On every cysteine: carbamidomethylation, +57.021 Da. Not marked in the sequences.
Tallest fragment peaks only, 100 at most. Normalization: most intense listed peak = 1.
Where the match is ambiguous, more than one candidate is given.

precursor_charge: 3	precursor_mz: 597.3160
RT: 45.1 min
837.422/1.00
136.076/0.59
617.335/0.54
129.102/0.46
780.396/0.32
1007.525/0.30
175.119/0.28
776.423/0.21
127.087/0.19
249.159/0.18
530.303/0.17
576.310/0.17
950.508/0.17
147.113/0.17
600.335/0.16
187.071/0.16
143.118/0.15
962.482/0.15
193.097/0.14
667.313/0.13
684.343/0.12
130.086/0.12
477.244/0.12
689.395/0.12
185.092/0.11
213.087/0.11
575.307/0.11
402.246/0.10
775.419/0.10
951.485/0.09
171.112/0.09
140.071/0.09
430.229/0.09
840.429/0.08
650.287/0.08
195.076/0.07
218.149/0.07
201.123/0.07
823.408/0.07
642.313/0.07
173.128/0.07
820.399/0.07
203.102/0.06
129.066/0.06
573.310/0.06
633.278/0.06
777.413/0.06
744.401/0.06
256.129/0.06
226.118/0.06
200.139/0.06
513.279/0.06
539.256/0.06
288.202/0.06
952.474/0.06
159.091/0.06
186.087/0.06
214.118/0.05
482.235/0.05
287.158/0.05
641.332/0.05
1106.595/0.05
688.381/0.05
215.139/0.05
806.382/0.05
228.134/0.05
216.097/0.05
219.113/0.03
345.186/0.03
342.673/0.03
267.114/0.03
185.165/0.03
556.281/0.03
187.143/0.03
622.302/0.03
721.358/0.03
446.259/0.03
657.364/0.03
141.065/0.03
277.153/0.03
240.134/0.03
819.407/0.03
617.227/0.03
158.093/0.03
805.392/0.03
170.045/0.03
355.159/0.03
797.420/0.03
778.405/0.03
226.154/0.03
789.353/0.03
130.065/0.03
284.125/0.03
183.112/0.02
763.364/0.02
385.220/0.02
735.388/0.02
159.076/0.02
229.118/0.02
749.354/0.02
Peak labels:
Y immonium: 136.076
int GL-CO: 143.118
y1-NH3: 158.093
int GL: 171.112
y1: 175.119
int GQ: 186.087
int QV-CO: 200.139
b2: 214.118
int SQ: 216.097
int QV: 228.134
y2: 288.202
b6++: 342.673
y3-NH3: 385.220
y3: 402.246
b4-NH3: 482.235
y4-NH3: 513.279
y4: 530.303
b5-NH3: 539.256
b5: 556.281
y5: 617.335
b12-NH3++: 622.302
b6-NH3: 667.313
b6: 684.343
y6-NH3: 763.364
y6: 780.396
y7-H2O: 819.407
y7-NH3: 820.399
b8-NH3: 823.408
y7: 837.422
b8: 840.429
y8: 950.508
y9: 1007.525
y10: 1106.595
Best hit: VNNK[Carbamyl]GQVGLGYSQNIR [80%]; alternatively [Carbamyl]-VNNKGQVGLGYSQNIR [10%]
Protein match: Voltage-dependent anion-selective channel protein 2 (DPMN_181893, A0A9D4DEK2)
Position in protein: 236-251
Protein's organism: Dreissena polymorpha
Precursor neutral mass: 1788.926 Da

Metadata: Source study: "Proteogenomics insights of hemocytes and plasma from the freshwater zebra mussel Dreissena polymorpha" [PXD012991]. Source organism: Dreissena polymorpha. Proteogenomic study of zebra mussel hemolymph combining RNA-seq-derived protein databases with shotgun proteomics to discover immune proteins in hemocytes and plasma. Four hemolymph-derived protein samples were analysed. The protease used was trypsin. Measurements were performed with Q Exactive as the instrument.